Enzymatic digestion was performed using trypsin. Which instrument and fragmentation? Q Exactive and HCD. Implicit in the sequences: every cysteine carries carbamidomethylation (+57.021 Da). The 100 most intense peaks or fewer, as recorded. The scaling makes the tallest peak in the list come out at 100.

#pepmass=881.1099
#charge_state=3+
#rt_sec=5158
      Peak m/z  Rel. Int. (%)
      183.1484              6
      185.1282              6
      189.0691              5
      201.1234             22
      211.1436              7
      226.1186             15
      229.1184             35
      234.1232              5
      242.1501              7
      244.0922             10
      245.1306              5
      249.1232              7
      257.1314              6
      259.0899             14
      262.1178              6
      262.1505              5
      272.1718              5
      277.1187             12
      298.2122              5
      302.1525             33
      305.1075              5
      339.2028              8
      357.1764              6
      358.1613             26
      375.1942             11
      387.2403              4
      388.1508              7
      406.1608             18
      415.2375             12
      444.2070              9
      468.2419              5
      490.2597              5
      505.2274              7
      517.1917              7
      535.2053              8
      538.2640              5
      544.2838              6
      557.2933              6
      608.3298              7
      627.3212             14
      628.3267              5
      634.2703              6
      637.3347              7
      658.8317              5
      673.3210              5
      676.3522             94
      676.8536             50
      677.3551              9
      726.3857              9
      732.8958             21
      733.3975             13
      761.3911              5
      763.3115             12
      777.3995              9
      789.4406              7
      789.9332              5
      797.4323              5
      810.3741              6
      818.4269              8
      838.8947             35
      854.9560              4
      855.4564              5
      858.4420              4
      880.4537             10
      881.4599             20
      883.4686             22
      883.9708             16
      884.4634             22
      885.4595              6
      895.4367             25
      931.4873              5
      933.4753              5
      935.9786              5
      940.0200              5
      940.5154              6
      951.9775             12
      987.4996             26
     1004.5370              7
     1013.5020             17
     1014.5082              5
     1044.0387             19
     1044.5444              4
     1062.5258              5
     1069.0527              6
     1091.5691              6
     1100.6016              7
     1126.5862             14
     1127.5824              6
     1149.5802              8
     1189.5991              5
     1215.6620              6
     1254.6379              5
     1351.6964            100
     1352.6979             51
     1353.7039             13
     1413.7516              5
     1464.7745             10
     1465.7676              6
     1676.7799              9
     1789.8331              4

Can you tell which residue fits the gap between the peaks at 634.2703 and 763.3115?
The difference is 129.0412, which corresponds to glutamate (E), residue mass 129.0426.

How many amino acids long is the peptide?
23 residues long.

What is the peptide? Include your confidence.
#1 VEEFEEIGMLLPQLESAVHDLSR (confidence 0.99)

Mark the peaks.
| m/z | ion |
|---|---|
| 183.1484 | internal LP-CO |
| 189.0691 | internal GM |
| 201.1234 | a(2) |
| 211.1436 | internal LP |
| 226.1186 | internal PQ |
| 229.1184 | b(2) |
| 242.1501 | internal QL |
| 245.1306 | internal ML |
| 249.1232 | internal EF-CO |
| 262.1505 | y(2) |
| 277.1187 | internal EF |
| 302.1525 | internal IGM |
| 339.2028 | internal LPQ |
| 358.1613 | b(3) |
| 388.1508 | internal EEF-H2O |
| 406.1608 | internal EEF |
| 415.2375 | internal IGML |
| 468.2419 | internal PQLE |
| 490.2597 | y(4) |
| 505.2274 | b(4) |
| 535.2053 | internal EEFE |
| 627.3212 | y(5) |
| 628.3267 | y(5)+i |
| 634.2703 | b(5) |
| 676.3522 | y(12)(2+) |
| 676.8536 | y(12)(2+)+i |
| 677.3551 | y(12)(2+)+2i |
| 726.3857 | y(6) |
| 732.8958 | y(13)(2+) |
| 733.3975 | y(13)(2+)+i |
| 763.3115 | b(6) |
| 789.4406 | y(14)(2+) |
| 797.4323 | y(7) |
| 854.9560 | y(15)(2+) |
| 855.4564 | y(15)(2+)+i |
| 883.4686 | y(16)(2+) |
| 883.9708 | y(16)(2+)+i |
| 931.4873 | y(17)-NH3(2+) |
| 940.0200 | y(17)(2+) |
| 940.5154 | y(17)(2+)+i |
| 1004.5370 | y(18)(2+) |
| 1013.5020 | y(9) |
| 1014.5082 | y(9)+i |
| 1069.0527 | y(19)(2+) |
| 1126.5862 | y(10) |
| 1127.5824 | y(10)+i |
| 1254.6379 | y(11) |
| 1351.6964 | y(12) |
| 1352.6979 | y(12)+i |
| 1353.7039 | y(12)+2i |
| 1464.7745 | y(13) |
| 1465.7676 | y(13)+i |